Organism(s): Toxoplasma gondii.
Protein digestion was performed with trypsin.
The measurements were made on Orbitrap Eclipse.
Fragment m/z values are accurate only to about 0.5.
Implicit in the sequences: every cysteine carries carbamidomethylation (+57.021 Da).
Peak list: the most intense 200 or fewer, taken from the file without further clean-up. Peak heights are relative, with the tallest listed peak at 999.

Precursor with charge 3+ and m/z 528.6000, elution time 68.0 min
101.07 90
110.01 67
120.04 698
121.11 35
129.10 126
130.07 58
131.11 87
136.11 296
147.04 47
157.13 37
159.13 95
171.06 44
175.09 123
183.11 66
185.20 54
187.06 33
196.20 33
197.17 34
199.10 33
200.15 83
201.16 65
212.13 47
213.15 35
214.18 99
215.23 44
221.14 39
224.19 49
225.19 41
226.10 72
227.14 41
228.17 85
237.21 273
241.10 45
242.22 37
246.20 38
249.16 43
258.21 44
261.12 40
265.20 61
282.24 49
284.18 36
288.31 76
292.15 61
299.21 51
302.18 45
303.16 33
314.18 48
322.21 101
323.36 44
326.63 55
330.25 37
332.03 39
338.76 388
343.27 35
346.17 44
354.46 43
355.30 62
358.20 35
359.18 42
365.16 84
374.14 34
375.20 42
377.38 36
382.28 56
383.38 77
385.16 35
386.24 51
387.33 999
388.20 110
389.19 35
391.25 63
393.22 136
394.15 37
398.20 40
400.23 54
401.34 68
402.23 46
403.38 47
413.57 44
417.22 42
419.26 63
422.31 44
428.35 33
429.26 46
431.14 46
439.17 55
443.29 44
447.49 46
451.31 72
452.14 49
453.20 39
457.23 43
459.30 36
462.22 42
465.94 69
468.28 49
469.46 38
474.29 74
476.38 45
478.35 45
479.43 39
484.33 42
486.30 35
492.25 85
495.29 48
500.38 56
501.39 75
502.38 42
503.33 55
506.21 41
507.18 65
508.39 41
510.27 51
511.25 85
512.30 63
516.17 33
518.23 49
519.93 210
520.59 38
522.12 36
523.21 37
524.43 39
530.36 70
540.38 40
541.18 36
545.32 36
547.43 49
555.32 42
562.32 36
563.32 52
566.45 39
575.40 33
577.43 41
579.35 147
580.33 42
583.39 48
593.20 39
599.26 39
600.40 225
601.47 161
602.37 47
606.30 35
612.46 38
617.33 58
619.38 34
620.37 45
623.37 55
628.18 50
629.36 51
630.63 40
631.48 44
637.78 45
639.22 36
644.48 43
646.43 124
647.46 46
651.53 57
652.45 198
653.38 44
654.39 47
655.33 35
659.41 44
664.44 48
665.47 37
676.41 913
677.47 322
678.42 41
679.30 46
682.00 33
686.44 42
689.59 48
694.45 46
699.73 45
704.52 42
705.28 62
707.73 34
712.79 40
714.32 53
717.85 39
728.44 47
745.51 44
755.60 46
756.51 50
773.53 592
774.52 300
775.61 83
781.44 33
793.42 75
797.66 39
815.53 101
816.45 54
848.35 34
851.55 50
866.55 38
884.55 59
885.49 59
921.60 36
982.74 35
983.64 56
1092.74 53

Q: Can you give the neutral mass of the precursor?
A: The neutral mass is 1582.778 Da, from (m/z − 1.00728) × 3.

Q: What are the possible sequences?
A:
  TYQVATFPPQEFR | 99%

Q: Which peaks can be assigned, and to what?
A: 120.04 imm. F, 136.11 imm. Y, 175.09 y1, 237.21 a2, 265.20 b2, 322.21 y2, 338.76 y5^2+, 365.16 a3, 387.33 y6^2+, 393.22 b3, 394.15 b3 13C, 451.31 y3, 492.25 b4, 511.25 y8^2+, 563.32 b5, 579.35 y4, 580.33 y4 13C, 646.43 b6-18, 647.46 b6-18 13C, 664.44 b6, 676.41 y5, 677.47 y5 13C, 773.53 y6, 774.52 y6 13C

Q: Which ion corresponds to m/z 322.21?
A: The annotation at m/z 322.21 is y2, which stands for the last 2 residues (FR), charge 1+.

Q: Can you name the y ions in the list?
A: y1, y2, y3, y4, y5, y6 and y8.